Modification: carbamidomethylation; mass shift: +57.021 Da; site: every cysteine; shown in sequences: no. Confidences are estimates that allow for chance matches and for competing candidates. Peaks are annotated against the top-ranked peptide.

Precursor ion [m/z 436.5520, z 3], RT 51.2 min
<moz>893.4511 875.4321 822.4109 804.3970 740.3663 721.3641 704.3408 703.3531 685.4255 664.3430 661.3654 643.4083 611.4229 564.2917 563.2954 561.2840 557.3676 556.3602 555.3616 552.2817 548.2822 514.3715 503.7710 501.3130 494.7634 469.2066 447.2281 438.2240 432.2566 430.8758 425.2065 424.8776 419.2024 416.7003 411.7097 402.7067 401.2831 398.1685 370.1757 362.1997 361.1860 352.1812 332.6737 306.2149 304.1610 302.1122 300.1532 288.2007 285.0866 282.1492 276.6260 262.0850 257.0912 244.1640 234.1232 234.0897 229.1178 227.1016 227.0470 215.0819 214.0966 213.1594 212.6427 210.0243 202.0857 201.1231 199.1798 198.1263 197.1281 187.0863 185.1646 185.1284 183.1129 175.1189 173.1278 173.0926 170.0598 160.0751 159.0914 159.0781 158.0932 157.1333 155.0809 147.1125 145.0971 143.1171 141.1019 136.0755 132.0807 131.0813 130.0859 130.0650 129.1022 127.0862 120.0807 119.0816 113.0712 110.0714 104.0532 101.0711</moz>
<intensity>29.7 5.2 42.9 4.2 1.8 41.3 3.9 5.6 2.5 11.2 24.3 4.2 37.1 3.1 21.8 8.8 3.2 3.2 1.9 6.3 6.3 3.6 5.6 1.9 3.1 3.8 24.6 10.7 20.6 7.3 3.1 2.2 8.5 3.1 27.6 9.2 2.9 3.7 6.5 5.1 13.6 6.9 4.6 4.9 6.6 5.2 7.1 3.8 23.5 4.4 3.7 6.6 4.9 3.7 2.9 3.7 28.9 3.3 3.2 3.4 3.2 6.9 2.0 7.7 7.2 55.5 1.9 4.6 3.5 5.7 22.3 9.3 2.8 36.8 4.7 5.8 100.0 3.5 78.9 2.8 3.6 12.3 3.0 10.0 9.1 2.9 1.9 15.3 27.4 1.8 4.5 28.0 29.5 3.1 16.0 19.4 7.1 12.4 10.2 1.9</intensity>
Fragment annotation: [(159.0914, "immonium W"), (822.4109, "y7+"), (721.3641, "y6+"), (175.1189, "y1+"), (893.4511, "y8+"), (411.7097, "y7++"), (447.2281, "y8++"), (563.2954, "y4+"), (432.2566, "y3+"), (361.1860, "y6++"), (664.3430, "y5+"), (438.2240, "y8-H2O++"), (104.0532, "immonium M"), (402.7067, "y7-H2O++"), (561.2840, "y10++"), (430.8758, "p-NH3+++"), (300.1532, "int. DLA"), (352.1812, "y6-H2O++"), (304.1610, "y2+"), (552.2817, "y10-H2O++"), (503.7710, "y9++"), (703.3531, "y6-H2O+"), (302.1122, "b2+"), (875.4321, "y8-H2O+"), (332.6737, "y5++"), (282.1492, "y4++"), (804.3970, "y7-H2O+"), (704.3408, "y6-NH3+"), (158.0932, "y1-NH3+"), (494.7634, "y9-H2O++")]
Matches:
1. WDLATGTMKER	almost certain, 99%
PTMs: none | Elemental formula: C56H90N16O18S | Share of listed intensity explained: 41% | Bonds covered: 10 of 10 | Protein match: Hemopexin (HPX, P02790) | Residues: 170-180 | Protein's organism: Homo sapiens

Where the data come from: Sample origin: Homo sapiens. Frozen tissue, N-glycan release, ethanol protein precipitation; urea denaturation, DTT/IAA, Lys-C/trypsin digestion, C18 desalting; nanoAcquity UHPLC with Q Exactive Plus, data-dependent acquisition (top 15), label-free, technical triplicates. Sample conditions: material: lung tissue; clinical group: adjacent non-malignant lung tissue; method: nanoLC-MS/MS, Q Exactive Plus, data-dependent, label-free. Precursors were fragmented using HCD.